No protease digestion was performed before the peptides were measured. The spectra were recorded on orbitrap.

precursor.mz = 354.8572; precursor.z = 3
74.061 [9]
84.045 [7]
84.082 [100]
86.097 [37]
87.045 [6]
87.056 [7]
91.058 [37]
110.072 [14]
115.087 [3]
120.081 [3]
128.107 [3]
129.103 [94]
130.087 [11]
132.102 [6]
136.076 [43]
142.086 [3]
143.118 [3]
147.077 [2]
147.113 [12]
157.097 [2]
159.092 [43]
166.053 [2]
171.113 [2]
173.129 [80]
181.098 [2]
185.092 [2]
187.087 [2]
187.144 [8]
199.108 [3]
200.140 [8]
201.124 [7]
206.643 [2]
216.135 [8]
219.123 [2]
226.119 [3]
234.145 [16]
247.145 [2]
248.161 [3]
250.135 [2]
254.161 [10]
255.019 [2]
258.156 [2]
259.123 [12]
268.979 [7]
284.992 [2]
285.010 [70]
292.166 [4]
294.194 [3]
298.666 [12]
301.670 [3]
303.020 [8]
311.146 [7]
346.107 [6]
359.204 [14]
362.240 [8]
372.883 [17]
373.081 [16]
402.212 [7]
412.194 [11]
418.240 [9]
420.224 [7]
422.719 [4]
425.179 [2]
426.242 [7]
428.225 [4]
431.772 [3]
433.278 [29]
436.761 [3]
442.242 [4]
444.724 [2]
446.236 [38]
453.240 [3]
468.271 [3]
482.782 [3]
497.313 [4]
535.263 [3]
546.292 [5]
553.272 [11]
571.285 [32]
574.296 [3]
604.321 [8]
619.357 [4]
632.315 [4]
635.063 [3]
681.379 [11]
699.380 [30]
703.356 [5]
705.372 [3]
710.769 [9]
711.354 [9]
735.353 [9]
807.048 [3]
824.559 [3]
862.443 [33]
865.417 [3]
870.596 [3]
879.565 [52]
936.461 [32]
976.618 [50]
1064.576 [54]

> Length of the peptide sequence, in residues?
It contains 9 residues.

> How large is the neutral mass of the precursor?
1061.550 Da, found by subtracting 1.00728 from the m/z and multiplying the difference by 3.

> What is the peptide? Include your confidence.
{"SLYKEGHTK": "99%"}

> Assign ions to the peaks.
y(1) = 147.113, y(1)²⁺ = 74.061, y(2) = 248.161, y(4) = 442.242, y(5) = 571.285, y(6) = 699.380, y(7) = 862.443, b(2) = 201.124, y(1)-H2O = 129.103, y(1)-NH3 = 130.087, y(5)-H2O = 553.272, y(7)-H2O²⁺ = 422.719, a(2) = 173.129, EGHT internal = 425.179, immonium E-H2O = 84.045, immonium K-NH3 = 84.082, immonium L/I = 86.097, immonium H = 110.072, immonium Y = 136.076